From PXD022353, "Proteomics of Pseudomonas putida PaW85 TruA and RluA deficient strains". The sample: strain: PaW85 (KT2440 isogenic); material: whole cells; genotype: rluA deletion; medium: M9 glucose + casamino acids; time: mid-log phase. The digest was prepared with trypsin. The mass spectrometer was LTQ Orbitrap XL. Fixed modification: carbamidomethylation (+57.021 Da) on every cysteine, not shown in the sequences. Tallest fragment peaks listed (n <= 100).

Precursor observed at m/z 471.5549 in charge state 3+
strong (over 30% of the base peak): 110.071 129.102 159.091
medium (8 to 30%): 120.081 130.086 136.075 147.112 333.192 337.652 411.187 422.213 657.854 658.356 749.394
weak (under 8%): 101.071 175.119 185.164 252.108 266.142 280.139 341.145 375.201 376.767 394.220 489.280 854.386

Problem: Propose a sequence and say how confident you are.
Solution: HNGLHDFMQWK
Confidence: 0.99
Competing matches: none in contention

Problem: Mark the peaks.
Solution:
- y1 +K, 147.112
- y2 +W, 333.192
- y6, 854.386
- b2 +HN, 252.108
- b4 +GL, 422.213
- b5^2 +H, 280.139
- b6^2 +D, 337.652
- b7^2 +F, 411.187
- y1-H2O, 129.102
- y1-NH3, 130.086
- a4, 394.220
- immonium Q, 101.071
- immonium H, 110.071
- immonium F, 120.081
- immonium W, 159.091

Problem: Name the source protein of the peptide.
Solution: Queuine tRNA-ribosyltransferase (tgt, Q88PL7), residues 73 to 83.

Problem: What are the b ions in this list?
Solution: b2, b4, b5, b6 and b7.

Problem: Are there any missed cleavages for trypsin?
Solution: No, none.

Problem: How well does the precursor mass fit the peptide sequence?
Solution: The expected m/z is 471.5558, making the error -1.9 ppm.